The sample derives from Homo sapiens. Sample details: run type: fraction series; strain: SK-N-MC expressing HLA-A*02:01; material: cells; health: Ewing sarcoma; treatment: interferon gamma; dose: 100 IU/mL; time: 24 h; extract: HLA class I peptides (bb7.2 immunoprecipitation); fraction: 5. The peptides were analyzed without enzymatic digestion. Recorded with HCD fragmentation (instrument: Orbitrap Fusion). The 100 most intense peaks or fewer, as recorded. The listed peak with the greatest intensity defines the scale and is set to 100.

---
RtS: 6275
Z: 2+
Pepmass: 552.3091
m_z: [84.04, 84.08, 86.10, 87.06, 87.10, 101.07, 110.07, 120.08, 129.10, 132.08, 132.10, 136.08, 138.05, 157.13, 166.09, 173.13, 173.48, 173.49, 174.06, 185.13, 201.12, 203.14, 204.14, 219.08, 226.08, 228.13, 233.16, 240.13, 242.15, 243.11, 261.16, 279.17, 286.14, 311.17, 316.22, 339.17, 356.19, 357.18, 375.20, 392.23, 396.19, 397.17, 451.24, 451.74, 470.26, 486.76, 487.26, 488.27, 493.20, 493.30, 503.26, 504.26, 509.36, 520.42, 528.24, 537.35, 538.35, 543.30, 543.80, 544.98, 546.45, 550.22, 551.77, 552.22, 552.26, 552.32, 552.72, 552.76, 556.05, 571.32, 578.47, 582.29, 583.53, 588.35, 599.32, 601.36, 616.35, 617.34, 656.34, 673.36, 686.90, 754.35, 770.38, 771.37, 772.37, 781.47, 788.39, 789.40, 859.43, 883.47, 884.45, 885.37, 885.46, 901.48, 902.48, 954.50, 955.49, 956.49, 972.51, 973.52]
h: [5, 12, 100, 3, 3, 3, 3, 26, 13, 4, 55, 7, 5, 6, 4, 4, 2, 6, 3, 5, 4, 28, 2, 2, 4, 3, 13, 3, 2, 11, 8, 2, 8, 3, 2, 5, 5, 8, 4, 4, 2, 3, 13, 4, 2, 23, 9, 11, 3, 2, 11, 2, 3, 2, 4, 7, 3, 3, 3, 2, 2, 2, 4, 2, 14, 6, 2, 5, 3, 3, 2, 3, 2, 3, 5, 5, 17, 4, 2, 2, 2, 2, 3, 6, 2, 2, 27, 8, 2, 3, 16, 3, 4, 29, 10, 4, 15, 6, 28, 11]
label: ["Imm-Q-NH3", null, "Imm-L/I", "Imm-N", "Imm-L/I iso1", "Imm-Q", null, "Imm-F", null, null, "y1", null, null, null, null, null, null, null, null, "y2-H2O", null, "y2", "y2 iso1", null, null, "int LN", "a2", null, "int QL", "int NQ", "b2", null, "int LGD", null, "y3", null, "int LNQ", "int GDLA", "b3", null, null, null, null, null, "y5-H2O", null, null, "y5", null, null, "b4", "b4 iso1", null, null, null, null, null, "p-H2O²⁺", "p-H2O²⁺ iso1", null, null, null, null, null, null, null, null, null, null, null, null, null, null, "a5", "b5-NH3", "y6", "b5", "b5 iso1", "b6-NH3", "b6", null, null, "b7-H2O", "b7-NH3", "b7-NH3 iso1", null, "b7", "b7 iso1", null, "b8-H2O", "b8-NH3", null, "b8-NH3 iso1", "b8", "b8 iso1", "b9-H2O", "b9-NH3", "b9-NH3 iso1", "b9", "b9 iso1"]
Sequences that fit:
- FLNQLGDLAL, 99%
Error: +1.3 ppm
Intensity explained: 69%
Backbone bonds with an ion: 8 of 9
Protein: RNA cytidine acetyltransferase (NAT10, Q9H0A0)
Residues: 850-859
Organism: Homo sapiens
Residues whose order the peaks leave open: F1-L2